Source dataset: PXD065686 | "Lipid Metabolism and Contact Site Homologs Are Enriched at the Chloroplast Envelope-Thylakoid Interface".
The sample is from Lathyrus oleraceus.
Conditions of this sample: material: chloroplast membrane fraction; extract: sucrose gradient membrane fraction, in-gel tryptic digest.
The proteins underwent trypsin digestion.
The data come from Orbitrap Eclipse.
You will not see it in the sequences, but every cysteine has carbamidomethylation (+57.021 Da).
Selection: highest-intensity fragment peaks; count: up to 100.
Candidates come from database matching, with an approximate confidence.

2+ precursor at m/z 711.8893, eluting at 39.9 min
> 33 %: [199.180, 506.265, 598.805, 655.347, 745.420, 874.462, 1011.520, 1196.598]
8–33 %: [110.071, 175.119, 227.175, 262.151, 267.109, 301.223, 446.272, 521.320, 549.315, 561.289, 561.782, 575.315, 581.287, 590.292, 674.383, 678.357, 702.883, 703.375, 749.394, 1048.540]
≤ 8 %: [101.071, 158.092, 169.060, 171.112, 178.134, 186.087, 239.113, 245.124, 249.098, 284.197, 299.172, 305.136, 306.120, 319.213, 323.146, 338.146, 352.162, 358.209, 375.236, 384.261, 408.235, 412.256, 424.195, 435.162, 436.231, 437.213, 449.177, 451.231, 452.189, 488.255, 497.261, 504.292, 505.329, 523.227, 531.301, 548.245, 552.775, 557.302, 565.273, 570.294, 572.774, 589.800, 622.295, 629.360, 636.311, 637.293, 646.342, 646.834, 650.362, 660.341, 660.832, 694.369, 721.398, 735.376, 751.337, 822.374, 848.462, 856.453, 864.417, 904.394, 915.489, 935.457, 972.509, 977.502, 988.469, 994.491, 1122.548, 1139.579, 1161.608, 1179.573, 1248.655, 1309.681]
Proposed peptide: IIGQHEAVEAISR, 0.99
Modifications: none | Theoretical neutral mass: 1421.7627 Da | Mass error: +1.0 ppm | Intensity explained: 89% | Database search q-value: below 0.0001
What each peak is:
| m/z | ion |
|---|---|
| 598.805 | y11²⁺ |
| 874.462 | y8 |
| 1011.520 | y9 |
| 745.420 | y7 |
| 506.265 | y9²⁺ |
| 655.347 | y12²⁺ |
| 1196.598 | y11 |
| 199.180 | a2 |
| 674.383 | y6 |
| 575.315 | y5 |
| 702.883 | prec-H2O²⁺ |
| 446.272 | y4 |
| 703.375 | prec-NH3²⁺ |
| 227.175 | b2 |
| 678.357 | b6 |
| 549.315 | b5 |
| 521.320 | a5 |
| 561.289 | y10-H2O²⁺ |
| 110.071 | imm H |
| 175.119 | y1 |
| 749.394 | b7 |
| 561.782 | y10-NH3²⁺ |
| 262.151 | y2 |
| 590.292 | y11-NH3²⁺ |
| 267.109 | int HE |
| 1048.540 | b10 |
| 452.189 | int GQHE |
| 848.462 | b8 |
| 977.502 | b9 |
| 323.146 | int GQH |
| 646.834 | y12-NH3²⁺ |
| 412.256 | b4 |
| 299.172 | int IGQ |
| 1179.573 | y11-NH3 |
| 856.453 | y8-H2O |
| 589.800 | y11-H2O²⁺ |
| 1139.579 | y10 |
| 284.197 | b3 |
| 245.124 | y2-NH3 |
| 375.236 | y3 |
| 249.098 | int HE-H2O |
| 650.362 | a6 |
| 570.294 | y10²⁺ |
| 660.341 | b6-H2O |
| 436.231 | int IGQH |
| 646.342 | y12-H2O²⁺ |
| 384.261 | a4 |
| 497.261 | y9-H2O²⁺ |
| 186.087 | int GQ |
| 338.146 | int HEA |
| 531.301 | b5-H2O |
| 1122.548 | y10-NH3 |
| 158.092 | y1-NH3 |
| 721.398 | a7 |
| 239.113 | int HE-CO |
| 1309.681 | y12 |
| 994.491 | y9-NH3 |
| 101.071 | imm Q |
| 437.213 | int HEAV |
| 1248.655 | b12 |
| 358.209 | y3-NH3 |
| 557.302 | y5-H2O |
| 171.112 | int IG |